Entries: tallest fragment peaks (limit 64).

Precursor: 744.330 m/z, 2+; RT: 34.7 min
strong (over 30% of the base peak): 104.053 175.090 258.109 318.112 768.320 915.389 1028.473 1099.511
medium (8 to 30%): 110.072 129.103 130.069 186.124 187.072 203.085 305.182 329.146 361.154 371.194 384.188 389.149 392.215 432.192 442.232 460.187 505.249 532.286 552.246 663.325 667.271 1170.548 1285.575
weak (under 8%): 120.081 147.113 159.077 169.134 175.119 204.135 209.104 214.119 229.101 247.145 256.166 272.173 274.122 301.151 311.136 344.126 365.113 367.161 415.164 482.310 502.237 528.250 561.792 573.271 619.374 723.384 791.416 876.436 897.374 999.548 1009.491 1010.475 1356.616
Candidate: MADAALFTDC(cam)STGK
Certainty: confident
Alternative assignments: none in contention
Chemical formula: C61H98N16O23S2 | Matched intensity: 77% | Bonds covered: 13 of 13 | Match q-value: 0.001 | Protein: Envelope stress response activation lipoprotein NlpE (nlpE, A0A6L9JK15) | Specificity: one end was not made by the enzyme | Residues whose order the peaks leave open: none
Identified fragments: 915.389 (y8); 1028.473 (y9); 318.112 (b3); 768.320 (y7); 1099.511 (y10); 258.109 (internal ADA); 175.090 (a2); 104.053 (imm. M); 203.085 (b2); 460.187 (b5); 389.149 (b4); 329.146 (internal ADAA); 552.246 (y5); 1285.575 (y12); 667.271 (y6); 129.103 (y1-H2O); 1170.548 (y11); 392.215 (y4); 187.072 (internal AD); 305.182 (y3); 361.154 (a4); 432.192 (a5); 371.194 (internal DAAL); 186.124 (y2-H2O); 204.135 (y2); 897.374 (y8-H2O); 573.271 (b6); 256.166 (internal AAL); 147.113 (y1); 1356.616 (y13); 120.081 (imm. F); 159.077 (internal TG)

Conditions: Source organism: Photorhabdus laumondii. Proteins were proteolysed with trypsin. Which instrument? Q Exactive.